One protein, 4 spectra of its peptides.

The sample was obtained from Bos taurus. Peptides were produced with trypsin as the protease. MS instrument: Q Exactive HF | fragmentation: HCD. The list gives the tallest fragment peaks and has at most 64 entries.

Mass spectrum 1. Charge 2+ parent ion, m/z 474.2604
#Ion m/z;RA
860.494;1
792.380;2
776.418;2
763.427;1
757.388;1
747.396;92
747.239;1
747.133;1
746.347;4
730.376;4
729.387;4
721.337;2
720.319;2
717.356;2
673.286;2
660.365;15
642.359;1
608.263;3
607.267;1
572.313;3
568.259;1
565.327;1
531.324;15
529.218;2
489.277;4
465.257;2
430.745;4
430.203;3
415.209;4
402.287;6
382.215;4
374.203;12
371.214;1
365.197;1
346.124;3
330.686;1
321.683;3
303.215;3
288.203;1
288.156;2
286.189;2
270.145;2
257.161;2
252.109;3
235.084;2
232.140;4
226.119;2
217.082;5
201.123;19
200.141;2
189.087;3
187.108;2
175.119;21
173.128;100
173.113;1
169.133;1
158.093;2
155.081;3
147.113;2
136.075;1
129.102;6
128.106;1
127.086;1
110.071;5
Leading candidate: SLSEEVKR (confidence 99%)
What each peak is: 175.119: y1, 303.215: y2, 402.287: y3, 531.324: y4, 660.365: y5, 330.686: y5 2+, 747.396: y6, 374.203: y6 2+, 430.745: y7 2+, 201.123: b2, 288.156: b3, 158.093: y1-NH3, 286.189: y2-NH3, 257.161: y4-H2O 2+, 642.359: y5-H2O, 321.683: y5-H2O 2+, 729.387: y6-H2O, 730.376: y6-NH3, 365.197: y6-H2O 2+, 270.145: b3-H2O, 173.128: a2, 465.257: prec-H2O 2+, 189.087: int. SE-CO, 217.082: int. SE, 346.124: int. SEE

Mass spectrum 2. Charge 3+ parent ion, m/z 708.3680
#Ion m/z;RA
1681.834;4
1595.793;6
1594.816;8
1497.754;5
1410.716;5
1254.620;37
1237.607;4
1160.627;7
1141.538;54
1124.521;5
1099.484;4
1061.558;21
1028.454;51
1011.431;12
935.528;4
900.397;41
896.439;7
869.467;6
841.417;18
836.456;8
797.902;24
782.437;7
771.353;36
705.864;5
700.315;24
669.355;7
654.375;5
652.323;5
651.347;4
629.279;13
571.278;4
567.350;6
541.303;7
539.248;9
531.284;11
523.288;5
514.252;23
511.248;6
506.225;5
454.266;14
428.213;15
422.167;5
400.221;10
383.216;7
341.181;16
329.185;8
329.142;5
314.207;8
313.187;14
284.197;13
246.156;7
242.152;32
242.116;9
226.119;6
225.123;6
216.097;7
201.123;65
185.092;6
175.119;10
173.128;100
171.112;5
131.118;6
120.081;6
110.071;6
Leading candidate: TVIQSPSGVILQEAADMHAR (confidence 99%)
What each peak is: 175.119: y1, 246.156: y2, 383.216: y3, 514.252: y4, 629.279: y5, 700.315: y6, 771.353: y7, 900.397: y8, 1028.454: y9, 1141.538: y10, 571.278: y10 2+, 1254.620: y11, 1410.716: y13, 705.864: y13 2+, 1497.754: y14, 1594.816: y15, 797.902: y15 2+, 1681.834: y16, 841.417: y16 2+, 201.123: b2, 314.207: b3, 869.467: b9, 1011.431: y9-NH3, 506.225: y9-NH3 2+, 1124.521: y10-NH3, 1237.607: y11-NH3, 896.439: y17-H2O 2+, 173.128: a2, 185.092: int. SP, 216.097: int. QS, 242.152: int. IQ, 341.181: int. PSGV, 454.266: int. PSGVI, 567.350: int. PSGVIL, 110.071: immonium H

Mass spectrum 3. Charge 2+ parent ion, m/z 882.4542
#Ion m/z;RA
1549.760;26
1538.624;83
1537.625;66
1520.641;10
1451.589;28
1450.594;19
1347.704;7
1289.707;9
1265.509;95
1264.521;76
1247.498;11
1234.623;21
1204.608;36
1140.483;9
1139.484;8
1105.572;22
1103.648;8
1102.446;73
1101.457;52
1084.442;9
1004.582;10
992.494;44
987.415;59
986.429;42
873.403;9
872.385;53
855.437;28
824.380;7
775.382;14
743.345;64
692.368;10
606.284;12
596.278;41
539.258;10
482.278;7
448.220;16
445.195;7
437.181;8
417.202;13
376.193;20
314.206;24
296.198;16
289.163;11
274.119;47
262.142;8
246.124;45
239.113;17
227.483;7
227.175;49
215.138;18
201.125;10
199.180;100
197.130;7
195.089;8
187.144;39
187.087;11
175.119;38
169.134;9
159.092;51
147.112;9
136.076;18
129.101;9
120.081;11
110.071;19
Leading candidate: TISDLELHYQEFIR (confidence 99%)
What each peak is: 175.119: y1, 692.368: y5, 855.437: y6, 992.494: y7, 1105.572: y8, 1234.623: y9, 1347.704: y10, 1549.760: y12, 775.382: y12 2+, 215.138: b2, 417.202: b4, 197.130: b2-H2O, 187.144: a2, 110.071: immonium H, 120.081: immonium F, 136.076: immonium Y
Likely interfering peptide: LISWYDNEFGYSNR/2 at m/z 882.40, with 227.175: b2, 289.163: y2, 314.206: b3, 376.193: y3, 539.258: y4, 596.278: y5, 743.345: y6, 872.385: y7, 986.429: y8, 1101.457: y9, 1264.521: y10, 1450.594: y11, 1537.625: y12

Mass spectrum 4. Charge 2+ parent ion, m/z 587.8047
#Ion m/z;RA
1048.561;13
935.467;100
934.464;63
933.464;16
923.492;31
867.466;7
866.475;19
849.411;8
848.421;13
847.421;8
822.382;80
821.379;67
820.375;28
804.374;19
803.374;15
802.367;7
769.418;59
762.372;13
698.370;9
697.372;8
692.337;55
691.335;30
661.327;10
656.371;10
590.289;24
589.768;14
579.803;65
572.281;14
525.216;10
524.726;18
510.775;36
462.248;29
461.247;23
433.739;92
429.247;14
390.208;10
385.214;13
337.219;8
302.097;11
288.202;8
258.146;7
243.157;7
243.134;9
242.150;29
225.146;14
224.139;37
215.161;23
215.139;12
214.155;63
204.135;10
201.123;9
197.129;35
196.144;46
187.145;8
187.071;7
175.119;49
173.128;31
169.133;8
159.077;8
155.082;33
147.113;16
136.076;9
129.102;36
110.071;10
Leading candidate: QLIETEASQR (confidence 99%)
What each peak is: 175.119: y1, 390.208: y3, 461.247: y4, 590.289: y5, 691.335: y6, 820.375: y7, 933.464: y8, 242.150: b2, 572.281: y5-H2O, 802.367: y7-H2O, 224.139: b2-H2O, 337.219: b3-H2O, 214.155: a2

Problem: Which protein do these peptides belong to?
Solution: Desmoplakin (DSP, E1BKT9).